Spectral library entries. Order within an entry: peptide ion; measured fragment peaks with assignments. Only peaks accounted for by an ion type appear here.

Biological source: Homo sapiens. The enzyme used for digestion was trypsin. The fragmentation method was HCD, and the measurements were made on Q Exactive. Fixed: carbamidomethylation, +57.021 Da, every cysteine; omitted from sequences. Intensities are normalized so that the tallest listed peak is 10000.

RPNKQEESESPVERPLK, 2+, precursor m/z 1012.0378
(254.162, 743) <b2>
(357.251, 172) <y3>
(496.305, 148) <b4>
(513.355, 625) <y4>
(753.405, 337) <b6>
(819.929, 114) <y14-NH3(2+)>
(825.403, 110) <b14-NH3(2+)>
(833.915, 1549) <b14(2+)>
(838.521, 123) <y7>
(882.452, 527) <b7>
(924.983, 114) <y16-H2O(2+)>
(925.556, 908) <y8>
(938.985, 605) <b16(2+)>
(939.485, 850) <b16(2+) isotope>
(1003.038, 4813) <parent-H2O(2+)>
(1003.531, 10000) <parent-NH3(2+)>
(1098.526, 878) <b9>
(1141.619, 411) <y10>
(1185.556, 152) <b10>
(1270.671, 339) <y11>
(1510.725, 566) <b13>
(1752.878, 186) <y15-NH3>
(1753.883, 221) <y15-NH3 isotope>
(1769.923, 419) <y15>
P(correct): 99%

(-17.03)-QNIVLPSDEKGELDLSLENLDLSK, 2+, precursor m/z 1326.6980
(234.146, 1673) <y2>
(311.173, 1945) <a3>
(339.168, 5082) <b3>
(347.231, 1857) <y3>
(410.242, 3049) <a4>
(429.164, 798) <int. PSDE>
(438.237, 10000) <b4>
(462.259, 1423) <y4>
(551.324, 1924) <b5>
(557.259, 1347) <int. PSDEK>
(575.345, 492) <y5>
(689.387, 1199) <y6>
(818.430, 860) <y7>
(837.461, 299) <y15(2+)>
(901.980, 649) <y16(2+)>
(931.518, 679) <y8>
(1018.547, 1328) <y9>
(1042.533, 504) <y19-H2O(2+)>
(1051.541, 4406) <y19(2+)>
(1099.576, 346) <y20-NH3(2+)>
(1108.084, 1829) <y20(2+)>
(1131.631, 1805) <y10>
(1157.611, 505) <y21(2+)>
(1246.663, 955) <y11>
(1293.651, 613) <b12>
(1317.693, 922) <parent-H2O(2+)>
(1359.744, 717) <y12>
(1406.731, 302) <b13>
(1488.794, 321) <y13>
(1521.754, 1103) <b14>
(1545.811, 1714) <y14>
(1673.898, 638) <y15>
(1802.962, 851) <y16>
(1917.977, 255) <y17>
(1964.003, 290) <b18>
(2005.010, 412) <y18>
(2085.056, 939) <y19-NH3>
(2102.079, 5911) <y19>
(2215.162, 649) <y20>
(2306.162, 520) <b21>
P(correct): 99%

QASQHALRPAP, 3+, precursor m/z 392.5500
(169.098, 2259) <y2-H2O>
(183.077, 2270) <b2-NH3>
(267.626, 3881) <b5-H2O(2+)>
(269.125, 1511) <b3-H2O>
(381.227, 6630) <y7(2+)>
(386.545, 5310) <parent-H2O(3+)>
(397.186, 3351) <b4-H2O>
(436.748, 1737) <y8-NH3(2+)>
(438.227, 1898) <b8-NH3(2+)>
(440.264, 2256) <y4>
(486.759, 1829) <b9-NH3(2+)>
(488.776, 2501) <y9(2+)>
(522.278, 2617) <b10-NH3(2+)>
(553.349, 7022) <y5>
(624.389, 10000) <y6>
(761.445, 3438) <y7>
P(correct): 99%

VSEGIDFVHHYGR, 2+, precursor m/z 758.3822
(159.114, 2190) <a2>
(169.098, 2557) <b2-H2O>
(175.120, 7832) <y1>
(187.108, 1625) <b2>
(232.143, 2433) <y2>
(274.104, 2119) <int. SEG>
(286.142, 1404) <int. GID>
(373.175, 1878) <b4>
(395.205, 4733) <y3>
(514.256, 3177) <y4-H2O>
(532.267, 7722) <y4>
(656.318, 1500) <y11-H2O(2+)>
(656.823, 1654) <y11-H2O(2+) isotope>
(665.324, 2542) <y11(2+)>
(669.326, 10000) <y5>
(708.840, 6151) <y12(2+)>
(749.376, 4829) <parent-H2O(2+)>
(768.396, 3357) <y6>
(915.464, 6128) <y7>
(984.484, 2283) <b9>
(1030.491, 9670) <y8>
(1143.578, 1426) <y9>
(1200.600, 3867) <y10>
P(correct): 90%